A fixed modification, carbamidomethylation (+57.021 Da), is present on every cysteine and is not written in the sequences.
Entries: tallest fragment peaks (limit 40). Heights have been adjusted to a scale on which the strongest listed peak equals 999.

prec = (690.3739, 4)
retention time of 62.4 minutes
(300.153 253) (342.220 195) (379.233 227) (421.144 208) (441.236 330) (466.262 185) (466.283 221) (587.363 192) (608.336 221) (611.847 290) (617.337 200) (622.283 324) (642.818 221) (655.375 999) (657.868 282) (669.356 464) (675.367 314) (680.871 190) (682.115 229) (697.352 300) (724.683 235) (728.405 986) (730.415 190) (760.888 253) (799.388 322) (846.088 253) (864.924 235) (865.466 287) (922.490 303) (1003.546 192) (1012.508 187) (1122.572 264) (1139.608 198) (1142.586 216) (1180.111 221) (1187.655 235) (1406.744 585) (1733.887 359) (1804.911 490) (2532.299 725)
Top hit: ILNLDNDKVNVNGGAVSLGHPLGASGAR
Match confidence: 90%
PTMs: none
Chemical formula: C117H196N38O39
Share of listed intensity explained: 34%
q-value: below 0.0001
Protein match: acetyl-CoA C-acetyltransferase (SAMN05444388_102140, A0A1M5IL64)
Residues: 329-356
Taxon: Flavobacterium johnsoniae
Order not fixed by the main ion series: N3-V9, G14-L18, P21-R28
Fragment annotation: 728.405 [y8] | 865.466 [y9] | 922.490 [y10] | 675.367 [y15^2] | 1406.744 [y16] | 760.888 [y17^2] | 1733.887 [y19] | 2532.299 [y26] | 1139.608 [b10] | 1122.572 [b10-NH3]

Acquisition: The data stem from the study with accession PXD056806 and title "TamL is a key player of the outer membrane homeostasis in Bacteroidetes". This sample is of Flavobacterium johnsoniae origin. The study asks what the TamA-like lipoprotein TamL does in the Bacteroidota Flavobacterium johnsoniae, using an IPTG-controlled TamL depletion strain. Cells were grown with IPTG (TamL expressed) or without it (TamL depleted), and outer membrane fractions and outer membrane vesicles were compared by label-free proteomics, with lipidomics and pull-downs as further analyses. Sample details: medium: CYE medium. Proteolytic enzyme: trypsin. Data were collected on timsTOF Pro.